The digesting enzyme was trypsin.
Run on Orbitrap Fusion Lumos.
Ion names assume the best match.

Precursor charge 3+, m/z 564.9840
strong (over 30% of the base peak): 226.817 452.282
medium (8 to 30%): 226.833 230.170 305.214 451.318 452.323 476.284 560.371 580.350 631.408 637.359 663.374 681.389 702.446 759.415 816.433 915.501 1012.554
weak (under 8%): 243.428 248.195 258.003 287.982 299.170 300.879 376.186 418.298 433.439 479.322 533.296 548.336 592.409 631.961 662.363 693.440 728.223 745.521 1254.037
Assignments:
y4 476.28
y5 +W 662.36
y6 +P 759.42
y7 +G 816.43
y8 +V 915.50
y9 +P 1012.55
b1 +(tmtpro)-F 452.28
b2 +Q 580.35
b3 +T 681.39
b3-18 663.37
tag ion 305.21
Suggested sequence: (tmtpro)-FQTPVGPWSLTR [almost certain, 99%]
Mods: a TMTpro tag on the N-terminus
Chemical formula: C73[13C]7H122N18[15N]2O20
Theoretical neutral mass: 1691.9320 Da
Intensity explained: 34%
Backbone bonds with an ion: 8 of 11
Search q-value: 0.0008
Observed mass: 1691.930 Da
Residues the ladder does not order: S9-R12